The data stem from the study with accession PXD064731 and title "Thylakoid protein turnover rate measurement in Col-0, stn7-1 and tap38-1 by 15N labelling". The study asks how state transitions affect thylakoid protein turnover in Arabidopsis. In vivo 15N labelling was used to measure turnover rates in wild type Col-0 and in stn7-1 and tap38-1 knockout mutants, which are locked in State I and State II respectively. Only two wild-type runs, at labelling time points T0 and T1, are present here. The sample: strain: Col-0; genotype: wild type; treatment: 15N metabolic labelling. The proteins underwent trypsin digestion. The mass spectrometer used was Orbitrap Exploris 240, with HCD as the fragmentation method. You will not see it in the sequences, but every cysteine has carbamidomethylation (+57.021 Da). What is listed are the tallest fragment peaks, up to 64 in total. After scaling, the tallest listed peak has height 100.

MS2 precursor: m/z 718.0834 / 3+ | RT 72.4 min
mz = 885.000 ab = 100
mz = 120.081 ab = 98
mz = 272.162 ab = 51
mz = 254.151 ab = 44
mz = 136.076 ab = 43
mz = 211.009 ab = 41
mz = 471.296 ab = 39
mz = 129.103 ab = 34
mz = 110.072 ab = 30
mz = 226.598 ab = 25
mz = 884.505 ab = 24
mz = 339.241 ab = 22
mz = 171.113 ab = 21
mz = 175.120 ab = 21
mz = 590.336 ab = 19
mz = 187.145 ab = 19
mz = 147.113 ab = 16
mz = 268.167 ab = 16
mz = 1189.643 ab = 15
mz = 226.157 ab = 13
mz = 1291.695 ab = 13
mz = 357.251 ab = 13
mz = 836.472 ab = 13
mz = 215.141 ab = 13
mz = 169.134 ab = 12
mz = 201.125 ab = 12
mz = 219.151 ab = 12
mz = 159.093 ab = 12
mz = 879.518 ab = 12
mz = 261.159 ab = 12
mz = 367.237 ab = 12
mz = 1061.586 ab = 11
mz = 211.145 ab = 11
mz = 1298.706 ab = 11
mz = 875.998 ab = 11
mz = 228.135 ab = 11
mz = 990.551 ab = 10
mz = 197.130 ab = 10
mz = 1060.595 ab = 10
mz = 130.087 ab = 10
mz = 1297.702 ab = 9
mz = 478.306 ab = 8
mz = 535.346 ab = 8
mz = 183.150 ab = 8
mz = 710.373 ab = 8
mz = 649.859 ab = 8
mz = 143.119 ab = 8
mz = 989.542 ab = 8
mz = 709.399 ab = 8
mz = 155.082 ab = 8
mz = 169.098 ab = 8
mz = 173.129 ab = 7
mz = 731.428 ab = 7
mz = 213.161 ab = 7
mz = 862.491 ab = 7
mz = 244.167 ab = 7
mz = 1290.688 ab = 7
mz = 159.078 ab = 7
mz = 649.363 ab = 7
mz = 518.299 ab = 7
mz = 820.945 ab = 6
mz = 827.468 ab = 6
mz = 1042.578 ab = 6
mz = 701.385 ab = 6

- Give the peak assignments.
  147.113 y1 +K, 261.159 y2 +N, 471.296 y4 +PL, 709.399 y6 +TH, 879.518 y8 +GL, 1042.578 y9 +Y, 1189.643 y10 +F, 1290.688 y11 +T, 884.505 y16²⁺, 171.113 b2 +LG, 272.162 b3 +T, 129.103 y1-H2O, 130.087 y1-NH3, 862.491 y8-NH3, 827.468 y15-NH3²⁺, 875.998 y16-NH3²⁺, 254.151 b3-H2O, 367.237 b4-H2O, 143.119 a2, 244.167 a3, 155.082 internal PG, 159.078 internal GT, 183.150 internal LP-CO, 187.145 internal TL-CO, 197.130 internal TL-H2O, 211.145 internal LP, 215.141 internal TL, 228.135 internal LN, 268.167 internal PGL, 478.306 internal PPGLI, 110.072 Imm-H, 120.081 Imm-F, 136.076 Imm-Y

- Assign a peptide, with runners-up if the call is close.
  LGTLPPGLITFYGLTHPLNK
Certainty: firm

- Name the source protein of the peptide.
  Polygalacturonate 4-alpha-galacturonosyltransferase (GAUT1, Q9LE59), residues 591 to 610; the same sequence is also encoded elsewhere (other genes: 1).

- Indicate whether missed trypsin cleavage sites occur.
  Count: 0.

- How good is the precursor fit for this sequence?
  Taking 718.0770 as the calculated m/z, the error equals +8.9 ppm.

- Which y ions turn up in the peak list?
  y1, y2, y4, y6, y8, y9, y10, y11 and y16.